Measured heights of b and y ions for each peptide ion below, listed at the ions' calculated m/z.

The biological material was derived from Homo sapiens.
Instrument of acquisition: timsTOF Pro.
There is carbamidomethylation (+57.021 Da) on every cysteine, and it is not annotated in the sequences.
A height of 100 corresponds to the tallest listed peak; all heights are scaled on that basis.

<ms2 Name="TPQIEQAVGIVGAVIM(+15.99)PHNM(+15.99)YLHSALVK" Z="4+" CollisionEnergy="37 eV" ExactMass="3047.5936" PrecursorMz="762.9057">
<mzs>440.250 569.293 654.393 713.369 768.389 843.429 867.457 892.963 924.479 928.482 956.992 1006.526 1037.563 1193.652</mzs>
<intensities>27 65 58 89 48 48 42 60 55 38 29 61 100 33</intensities>
<label>"b4" "b5" "y6" "y12++" "b7" "y14++" "b8" "y15++" "b9" "y16++" "y17++" "y18++" "b10" "b12"</label>
</ms2>

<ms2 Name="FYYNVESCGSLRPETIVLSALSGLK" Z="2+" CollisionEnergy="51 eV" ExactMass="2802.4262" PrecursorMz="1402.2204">
<mzs>404.250 517.334 588.245 588.372 687.314 816.356 887.556 1596.968</mzs>
<intensities>92 100 77 94 62 41 44 34</intensities>
<label>"y4" "y5" "b4" "y6" "b5" "b6" "y9" "y15"</label>
</ms2>

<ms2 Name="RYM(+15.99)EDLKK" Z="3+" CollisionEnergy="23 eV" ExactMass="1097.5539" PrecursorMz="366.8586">
<mzs>234.107 298.628 320.172 388.292 467.207 503.319 596.250 632.361 824.361</mzs>
<intensities>87 75 100 100 48 33 47 30 40</intensities>
<label>"b3++" "b4++" "b2" "y3" "b3" "y4" "b4" "y5" "b6"</label>
</ms2>